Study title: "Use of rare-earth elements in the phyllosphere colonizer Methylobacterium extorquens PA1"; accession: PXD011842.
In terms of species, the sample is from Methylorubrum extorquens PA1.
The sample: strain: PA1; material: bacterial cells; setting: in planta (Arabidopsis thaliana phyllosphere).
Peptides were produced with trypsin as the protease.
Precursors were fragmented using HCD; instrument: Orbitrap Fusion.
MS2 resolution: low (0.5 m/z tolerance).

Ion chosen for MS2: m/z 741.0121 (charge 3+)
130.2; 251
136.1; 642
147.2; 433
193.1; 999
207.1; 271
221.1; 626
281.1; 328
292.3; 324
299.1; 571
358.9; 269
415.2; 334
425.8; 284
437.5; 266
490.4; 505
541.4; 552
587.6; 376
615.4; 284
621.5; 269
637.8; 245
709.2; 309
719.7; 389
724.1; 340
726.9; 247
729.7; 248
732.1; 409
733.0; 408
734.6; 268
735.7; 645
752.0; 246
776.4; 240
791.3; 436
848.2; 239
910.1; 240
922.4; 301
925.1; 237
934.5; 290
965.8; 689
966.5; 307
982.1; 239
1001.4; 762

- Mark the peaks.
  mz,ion
130.2,y1-NH3
136.1,imm(Y)
147.2,y1
193.1,a2
221.1,b2
292.3,b3
490.4,y8 2+
615.4,y15 3+
709.2,y12 2+
776.4,a7
791.3,y13 2+
848.2,y14 2+
922.4,y15 2+
965.8,y16 2+
1001.4,y17 2+

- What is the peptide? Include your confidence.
  GYASFDYHVSDYREGDLVK, probability 0.99

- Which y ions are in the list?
  y1, y8, y12, y13, y14, y15, y16 and y17.